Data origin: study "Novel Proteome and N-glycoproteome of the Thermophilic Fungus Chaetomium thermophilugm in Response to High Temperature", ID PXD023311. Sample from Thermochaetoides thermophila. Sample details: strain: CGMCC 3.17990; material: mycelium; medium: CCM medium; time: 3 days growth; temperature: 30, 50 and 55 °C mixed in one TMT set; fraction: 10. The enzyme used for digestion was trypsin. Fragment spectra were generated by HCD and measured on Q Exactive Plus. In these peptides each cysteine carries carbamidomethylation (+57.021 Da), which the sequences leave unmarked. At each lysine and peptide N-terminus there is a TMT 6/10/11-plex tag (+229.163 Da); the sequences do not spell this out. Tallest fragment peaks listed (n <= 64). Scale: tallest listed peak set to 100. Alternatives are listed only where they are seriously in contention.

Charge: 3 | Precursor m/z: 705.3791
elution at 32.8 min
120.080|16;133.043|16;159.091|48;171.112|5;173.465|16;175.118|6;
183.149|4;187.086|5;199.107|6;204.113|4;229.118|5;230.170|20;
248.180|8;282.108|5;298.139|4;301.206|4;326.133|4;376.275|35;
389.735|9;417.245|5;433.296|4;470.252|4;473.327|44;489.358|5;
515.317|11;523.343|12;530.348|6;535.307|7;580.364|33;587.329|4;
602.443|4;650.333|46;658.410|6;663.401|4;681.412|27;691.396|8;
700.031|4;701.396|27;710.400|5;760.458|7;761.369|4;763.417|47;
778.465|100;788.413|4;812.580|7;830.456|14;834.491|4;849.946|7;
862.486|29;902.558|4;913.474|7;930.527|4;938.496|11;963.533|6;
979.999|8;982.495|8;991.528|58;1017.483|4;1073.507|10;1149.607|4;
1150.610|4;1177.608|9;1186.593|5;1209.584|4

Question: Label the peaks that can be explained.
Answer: 376.275 [y1 +K] | 523.343 [y2 +F] | 580.364 [y3 +G] | 681.412 [y4 +T] | 778.465 [y5 +P] | 389.735 [y5++] | 938.496 [y6 +C] | 301.206 [b1 +A] | 535.307 [b3 +SF] | 663.401 [y4-H2O] | 760.458 [y5-H2O] | 120.080 [immonium F] | 133.043 [immonium C(cam)] | 159.091 [immonium W] | 230.170 [tag ion]

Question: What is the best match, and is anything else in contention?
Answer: ASFNLVEWCPTGFK [0.90]

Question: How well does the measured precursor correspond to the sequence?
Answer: The calculated value is m/z 705.3764, and the resulting error is +3.9 ppm.

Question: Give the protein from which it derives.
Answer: Tubulin alpha chain (CTHT_0073290, G0SHT4, Chaetomium thermophilum), residues 340 to 353.

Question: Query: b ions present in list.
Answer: b1 and b3.